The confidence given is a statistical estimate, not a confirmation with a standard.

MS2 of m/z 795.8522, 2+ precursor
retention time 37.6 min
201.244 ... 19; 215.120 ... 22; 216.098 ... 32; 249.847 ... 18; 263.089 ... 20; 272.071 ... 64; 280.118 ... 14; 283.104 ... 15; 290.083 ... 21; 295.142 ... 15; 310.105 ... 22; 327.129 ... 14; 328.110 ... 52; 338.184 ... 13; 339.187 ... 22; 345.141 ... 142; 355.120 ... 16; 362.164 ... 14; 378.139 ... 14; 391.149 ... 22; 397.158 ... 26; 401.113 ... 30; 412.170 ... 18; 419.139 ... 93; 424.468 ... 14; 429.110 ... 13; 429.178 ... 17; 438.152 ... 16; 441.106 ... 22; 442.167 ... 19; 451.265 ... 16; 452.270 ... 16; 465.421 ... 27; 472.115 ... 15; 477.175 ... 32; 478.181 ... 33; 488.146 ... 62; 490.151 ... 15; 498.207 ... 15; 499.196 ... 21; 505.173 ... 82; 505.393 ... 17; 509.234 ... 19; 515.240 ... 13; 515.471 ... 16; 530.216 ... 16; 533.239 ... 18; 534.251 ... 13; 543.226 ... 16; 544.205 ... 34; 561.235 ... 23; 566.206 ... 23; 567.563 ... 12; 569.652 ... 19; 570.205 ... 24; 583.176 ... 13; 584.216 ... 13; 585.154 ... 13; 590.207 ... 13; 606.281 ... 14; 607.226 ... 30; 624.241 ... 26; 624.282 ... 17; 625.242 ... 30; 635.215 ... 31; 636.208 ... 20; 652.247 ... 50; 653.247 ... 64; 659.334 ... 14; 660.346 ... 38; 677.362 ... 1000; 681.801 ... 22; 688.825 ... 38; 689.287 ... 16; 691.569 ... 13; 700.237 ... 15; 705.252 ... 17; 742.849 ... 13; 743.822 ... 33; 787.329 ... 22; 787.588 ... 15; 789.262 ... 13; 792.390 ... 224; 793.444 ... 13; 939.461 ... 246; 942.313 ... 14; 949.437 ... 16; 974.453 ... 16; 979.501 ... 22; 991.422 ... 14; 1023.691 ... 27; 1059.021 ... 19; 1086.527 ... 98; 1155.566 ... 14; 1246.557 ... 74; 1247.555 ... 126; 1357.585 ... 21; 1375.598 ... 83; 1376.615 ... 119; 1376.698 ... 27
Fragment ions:
338.184 → y2+ +YR
451.265 → y3+ +L
677.362 → y5+ +PE
792.390 → y6+ +D
939.461 → y7+ +F
1086.527 → y8+ +F
1246.557 → y9+ +C(+57.02)
1375.598 → y10+ +E
216.098 → b2+ +SQ
345.141 → b3+ +E
505.173 → b4+ +C(+57.02)
652.247 → b5+ +F
1357.585 → y10-H2O+
743.822 → y11-NH3++
327.129 → b3-H2O+
328.110 → b3-NH3+
488.146 → b4-NH3+
635.215 → b5-NH3+
477.175 → a4+
787.329 → prec-NH3++
272.071 → int EC(+57.02)-H2O
290.083 → int EC(+57.02)
295.142 → int FF
570.205 → int C(+57.02)FFD
584.216 → int EC(+57.02)FF
Candidates:
  SQEC(+57.02)FFDPELYR: 99%
Calculated monoisotopic mass: 1589.6820 Da
Intensity explained: 59%
Bonds covered: 8 of 11
Neutral mass: 1589.690 Da
Residues whose order the peaks leave open: S1-Q2, P8-E9, Y11-R12

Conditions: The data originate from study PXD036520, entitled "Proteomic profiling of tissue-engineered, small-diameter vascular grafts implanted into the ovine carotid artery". Material from Ovis aries was analysed. The protein sample was treated with trypsin for digestion. These spectra were measured on timsTOF Pro.